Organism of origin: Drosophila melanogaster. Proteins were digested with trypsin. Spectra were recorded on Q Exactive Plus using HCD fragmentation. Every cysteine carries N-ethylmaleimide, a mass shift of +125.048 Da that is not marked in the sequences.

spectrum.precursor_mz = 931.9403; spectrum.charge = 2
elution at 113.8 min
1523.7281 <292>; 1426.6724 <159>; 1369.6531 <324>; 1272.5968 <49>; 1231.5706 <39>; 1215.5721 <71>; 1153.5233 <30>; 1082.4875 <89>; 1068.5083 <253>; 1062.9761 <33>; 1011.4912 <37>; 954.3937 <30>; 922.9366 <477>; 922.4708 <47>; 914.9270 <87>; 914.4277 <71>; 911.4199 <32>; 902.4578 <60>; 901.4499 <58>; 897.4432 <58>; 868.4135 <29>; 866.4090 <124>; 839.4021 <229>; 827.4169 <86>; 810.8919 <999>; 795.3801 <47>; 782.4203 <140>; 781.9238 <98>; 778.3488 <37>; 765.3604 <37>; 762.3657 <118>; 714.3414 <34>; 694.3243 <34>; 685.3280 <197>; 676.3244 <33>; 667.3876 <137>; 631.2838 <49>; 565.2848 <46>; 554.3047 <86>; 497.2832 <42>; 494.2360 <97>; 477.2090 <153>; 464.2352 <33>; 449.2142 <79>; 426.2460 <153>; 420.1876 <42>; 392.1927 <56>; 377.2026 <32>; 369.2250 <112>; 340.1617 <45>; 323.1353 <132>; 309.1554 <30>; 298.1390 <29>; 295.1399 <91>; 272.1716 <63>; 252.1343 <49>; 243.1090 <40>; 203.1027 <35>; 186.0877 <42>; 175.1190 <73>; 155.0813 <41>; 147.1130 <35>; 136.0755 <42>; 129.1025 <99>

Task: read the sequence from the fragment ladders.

Neutral precursor mass: 1861.866 Da, from m/z 931.9403 at charge 2+.

The y-ion series, read from the C-terminus, with a start of 19.018 (water plus a proton):
y1 175.1190: +156.1012 = R
y2 272.1716: +97.0526 = P
y3 369.2250: +97.0534 = P
y4 426.2460: +57.0210 = G
y5 497.2832: +71.0372 = A
y6 554.3047: +57.0215 = G
y7 667.3876: +113.0829 = L/I
y8 782.4203: +115.0327 = D
y9 897.4432: +115.0229 = D
y10 1011.4912: +114.0480 = N
y11 1068.5083: +57.0171 = G
y12 1215.5721: +147.0638 = F
y13 1272.5968: +57.0247 = G
y14 1369.6531: +97.0563 = P
y15 1426.6724: +57.0193 = G
y16 1523.7281: +97.0557 = P
Last y ion to whole peptide (MH+): 339.15 = residues left unassigned

Here is the b series, read from the N-terminus and starting from a proton (1.007):
b2 186.0877: +185.0804 = tentatively A + N, or G + Q, order unknown
b3 243.1090: +57.0213 = G
b4 340.1617: +97.0527 = P
b6 494.2360: +154.0743 = tentatively G + P, order unknown
b(n) 795.3801: +301.1441 = residues left unassigned

Putting the steps together: [185.0804]GPPGPGFGNDDLGAGPPR. This is not a full sequence. Any L could be I.

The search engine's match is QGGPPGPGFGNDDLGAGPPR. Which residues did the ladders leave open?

- QG: calculated 185.080, observed 185.0804
Total: 1861.871 Da calculated, 1861.866 Da from the precursor.

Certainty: 0.99
Assigned peaks:
* 155.0813 = int. GP
* 175.1190 = y1
* 186.0877 = b2
* 243.1090 = b3
* 252.1343 = int. GPP
* 272.1716 = y2
* 309.1554 = int. GGPP
* 323.1353 = b4-NH3
* 340.1617 = b4
* 369.2250 = y3
* 420.1876 = b5-NH3
* 426.2460 = y4
* 477.2090 = b6-NH3
* 494.2360 = b6
* 497.2832 = y5
* 554.3047 = y6
* 631.2838 = b8-NH3
* 667.3876 = y7
* 676.3244 = y14-H2O 2+
* 685.3280 = y14 2+
* 762.3657 = y16 2+
* 778.3488 = b9-NH3
* 782.4203 = y8
* 795.3801 = b9
* 810.8919 = y17 2+
* 839.4021 = y18 2+
* 897.4432 = y9
* 922.9366 = precursor-H2O 2+
* 1011.4912 = y10
* 1068.5083 = y11
* 1215.5721 = y12
* 1272.5968 = y13
* 1369.6531 = y14
* 1426.6724 = y15
* 1523.7281 = y16